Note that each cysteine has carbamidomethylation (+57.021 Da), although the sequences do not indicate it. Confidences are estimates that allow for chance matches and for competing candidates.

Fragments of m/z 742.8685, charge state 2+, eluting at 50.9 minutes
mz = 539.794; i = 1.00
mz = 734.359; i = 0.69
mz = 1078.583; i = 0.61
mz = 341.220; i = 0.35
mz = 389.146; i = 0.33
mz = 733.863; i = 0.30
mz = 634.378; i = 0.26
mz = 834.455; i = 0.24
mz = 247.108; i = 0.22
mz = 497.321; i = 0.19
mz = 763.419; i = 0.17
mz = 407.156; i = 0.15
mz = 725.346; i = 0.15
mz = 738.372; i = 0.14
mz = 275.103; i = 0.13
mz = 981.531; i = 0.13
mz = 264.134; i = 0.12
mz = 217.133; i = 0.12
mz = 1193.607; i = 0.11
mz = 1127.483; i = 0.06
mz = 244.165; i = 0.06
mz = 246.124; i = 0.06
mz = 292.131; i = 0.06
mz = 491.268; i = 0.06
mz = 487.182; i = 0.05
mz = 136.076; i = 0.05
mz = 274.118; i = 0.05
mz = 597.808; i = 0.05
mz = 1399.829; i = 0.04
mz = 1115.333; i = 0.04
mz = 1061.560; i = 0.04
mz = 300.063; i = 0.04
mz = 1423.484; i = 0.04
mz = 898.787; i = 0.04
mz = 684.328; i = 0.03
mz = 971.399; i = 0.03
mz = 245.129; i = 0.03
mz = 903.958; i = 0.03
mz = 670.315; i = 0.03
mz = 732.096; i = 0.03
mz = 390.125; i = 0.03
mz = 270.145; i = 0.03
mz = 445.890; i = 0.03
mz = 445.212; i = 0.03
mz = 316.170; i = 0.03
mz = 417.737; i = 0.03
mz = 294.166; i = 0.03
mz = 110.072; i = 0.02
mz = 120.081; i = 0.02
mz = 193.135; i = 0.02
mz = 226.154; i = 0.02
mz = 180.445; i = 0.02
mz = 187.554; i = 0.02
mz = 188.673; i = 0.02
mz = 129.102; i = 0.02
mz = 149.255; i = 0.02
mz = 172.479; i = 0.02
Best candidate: QYDPFAEHRPPK 99%
Molecular formula: C68H97N19O19
Theoretical neutral mass: 1483.7208 Da
From protein: Splicing factor 3B subunit 1 (SF3B1, O75533)
Order taken from the database: Q1-Y2, P11-K12
Marked peaks:
mz = 539.794; i = 1.00; label = y9^2+
mz = 734.359; i = 0.69; label = precursor-NH3^2+
mz = 1078.583; i = 0.61; label = y9
mz = 341.220; i = 0.35; label = y3
mz = 389.146; i = 0.33; label = b3-H2O
mz = 733.863; i = 0.30; label = precursor-H2O^2+
mz = 634.378; i = 0.26; label = y5
mz = 834.455; i = 0.24; label = y7
mz = 247.108; i = 0.22; label = ?
mz = 497.321; i = 0.19; label = y4
mz = 763.419; i = 0.17; label = y6
mz = 407.156; i = 0.15; label = b3
mz = 725.346; i = 0.15; label = ?
mz = 738.372; i = 0.14; label = internal PFAEHR
mz = 275.103; i = 0.13; label = b2-NH3
mz = 981.531; i = 0.13; label = y8
mz = 264.134; i = 0.12; label = a2
mz = 217.133; i = 0.12; label = internal PF-CO
mz = 1193.607; i = 0.11; label = y10
mz = 1127.483; i = 0.06; label = b9-NH3
mz = 244.165; i = 0.06; label = y2
mz = 246.124; i = 0.06; label = ?
mz = 292.131; i = 0.06; label = b2
mz = 491.268; i = 0.06; label = y8^2+
mz = 487.182; i = 0.05; label = b4-NH3
mz = 136.076; i = 0.05; label = Imm-Y
mz = 274.118; i = 0.05; label = b2-H2O
mz = 597.808; i = 0.05; label = ?
mz = 1399.829; i = 0.04; label = ?
mz = 1115.333; i = 0.04; label = ?
mz = 1061.560; i = 0.04; label = y9-NH3
mz = 300.063; i = 0.04; label = ?
mz = 1423.484; i = 0.04; label = ?
mz = 898.787; i = 0.04; label = ?
mz = 684.328; i = 0.03; label = ?
mz = 971.399; i = 0.03; label = b8-NH3
mz = 245.129; i = 0.03; label = internal PF
mz = 903.958; i = 0.03; label = ?
mz = 670.315; i = 0.03; label = ?
mz = 732.096; i = 0.03; label = ?
mz = 390.125; i = 0.03; label = b3-NH3
mz = 270.145; i = 0.03; label = ?
mz = 445.890; i = 0.03; label = ?
mz = 445.212; i = 0.03; label = internal PFAE
mz = 316.170; i = 0.03; label = ?
mz = 417.737; i = 0.03; label = y7^2+
mz = 294.166; i = 0.03; label = internal HR
mz = 110.072; i = 0.02; label = Imm-H
mz = 120.081; i = 0.02; label = Imm-F
mz = 193.135; i = 0.02; label = ?
mz = 226.154; i = 0.02; label = y2-H2O
mz = 180.445; i = 0.02; label = ?
mz = 187.554; i = 0.02; label = ?
mz = 188.673; i = 0.02; label = ?
mz = 129.102; i = 0.02; label = y1-H2O
mz = 149.255; i = 0.02; label = ?
mz = 172.479; i = 0.02; label = ?

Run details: The analysed material came from Homo sapiens. MS/MS fragmentation: HCD.